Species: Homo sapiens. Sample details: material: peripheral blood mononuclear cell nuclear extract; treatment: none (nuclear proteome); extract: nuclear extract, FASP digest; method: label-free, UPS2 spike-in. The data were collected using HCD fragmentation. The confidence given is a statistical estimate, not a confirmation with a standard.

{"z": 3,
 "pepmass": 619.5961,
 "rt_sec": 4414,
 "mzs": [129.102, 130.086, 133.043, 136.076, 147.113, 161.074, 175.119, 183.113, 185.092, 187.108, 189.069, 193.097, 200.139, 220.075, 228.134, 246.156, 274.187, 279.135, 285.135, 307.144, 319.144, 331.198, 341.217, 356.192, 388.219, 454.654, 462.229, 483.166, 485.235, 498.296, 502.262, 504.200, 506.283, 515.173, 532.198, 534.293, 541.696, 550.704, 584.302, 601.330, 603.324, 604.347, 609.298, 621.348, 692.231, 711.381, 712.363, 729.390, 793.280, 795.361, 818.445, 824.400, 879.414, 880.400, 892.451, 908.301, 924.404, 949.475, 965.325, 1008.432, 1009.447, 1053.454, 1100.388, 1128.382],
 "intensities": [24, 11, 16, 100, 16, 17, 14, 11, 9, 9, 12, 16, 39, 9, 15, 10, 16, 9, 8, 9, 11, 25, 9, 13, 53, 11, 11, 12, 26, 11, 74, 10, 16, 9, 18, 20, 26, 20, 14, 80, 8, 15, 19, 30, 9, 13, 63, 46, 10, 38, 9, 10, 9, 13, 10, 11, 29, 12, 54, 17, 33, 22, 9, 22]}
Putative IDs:
* C(+57.02)SFHC(+57.02)TDGYQVNGPSK 99%
Mods: carbamidomethylation on C1 and carbamidomethylation on C5 | Backbone bonds with an ion: 11 of 15 | Species: Homo sapiens | Order not shown by the fragments: C1-H4, P14-S15
Marked peaks: y1-H2O at 129.102, y1-NH3 at 130.086, a1 at 133.043, immonium Y at 136.076, y1 at 147.113, internal-PS at 185.092, internal-QV-CO at 200.139, a2 at 220.075, internal-QV at 228.134, internal-FH at 285.135, y3 at 331.198, y7-H2O^2 at 356.192, y4 at 388.219, b7^2 at 454.654, b8^2 at 483.166, y5-NH3 at 485.235, y5 at 502.262, a4 at 504.200, b4 at 532.198, y6-NH3 at 584.302, y6 at 601.330, b5 at 692.231, y7-H2O at 711.381, y7-NH3 at 712.363, y7 at 729.390, b6 at 793.280, y8 at 892.451, b7 at 908.301, y9 at 949.475, b8 at 965.325, a9 at 1100.388, b9 at 1128.382